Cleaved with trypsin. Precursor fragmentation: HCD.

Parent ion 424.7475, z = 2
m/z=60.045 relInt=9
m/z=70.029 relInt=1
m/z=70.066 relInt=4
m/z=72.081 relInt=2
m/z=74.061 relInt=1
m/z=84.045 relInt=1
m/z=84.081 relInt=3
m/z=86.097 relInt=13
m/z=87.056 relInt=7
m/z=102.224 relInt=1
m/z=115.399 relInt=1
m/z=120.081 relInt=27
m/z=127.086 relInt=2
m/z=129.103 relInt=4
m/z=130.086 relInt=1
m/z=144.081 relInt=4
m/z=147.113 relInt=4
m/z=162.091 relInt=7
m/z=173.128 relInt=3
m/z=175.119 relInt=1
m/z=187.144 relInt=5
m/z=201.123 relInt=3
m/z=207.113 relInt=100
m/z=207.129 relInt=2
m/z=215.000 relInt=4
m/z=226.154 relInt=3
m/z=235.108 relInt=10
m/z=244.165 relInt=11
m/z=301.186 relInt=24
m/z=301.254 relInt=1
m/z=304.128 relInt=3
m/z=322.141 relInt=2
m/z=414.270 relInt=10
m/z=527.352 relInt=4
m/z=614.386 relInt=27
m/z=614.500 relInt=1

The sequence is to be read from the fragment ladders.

Neutral precursor mass: 847.480 Da, from m/z 424.7475 at charge 2+.

The y series goes from the C-terminus, and its starting value is water plus a proton (19.018):
y1 147.113: +128.095 = K
y2 244.165: +97.052 = P
y3 301.186: +57.021 = G
y4 414.270: +113.084 = L/I
y5 527.352: +113.082 = L/I
y6 614.386: +87.034 = S
The gap from the last y ion to the whole peptide (MH+) is 234.10, which corresponds to a gap that fits A + Y, or F + S, or H + P (order open)

b-ion series, N-terminus onward, starting at 1.007 (a proton):
b2 235.108: +234.101 = a gap that fits A + Y, or F + S, or H + P (order open)
b3 322.141: +87.033 = S

Combined: [gap 234.101]SLLGPK. These steps give only the mass of each gap. L is written for L/I.

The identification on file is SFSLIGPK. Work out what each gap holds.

234.101: SF, 234.100 by calculation
The peptide's calculated mass is 847.480 Da.

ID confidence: confident, 99%
Peaks accounted for: [(147.11, "y1"), (244.17, "y2"), (301.19, "y3"), (414.27, "y4"), (527.35, "y5"), (614.39, "y6"), (235.11, "b2"), (322.14, "b3"), (129.10, "y1-18"), (130.09, "y1-17"), (226.15, "y2-18"), (304.13, "b3-18"), (60.05, "a1"), (207.11, "a2"), (173.13, "int SL-28"), (201.12, "int SL"), (70.07, "P immonium"), (84.08, "K-17 immonium"), (86.10, "L/I immonium"), (120.08, "F immonium")]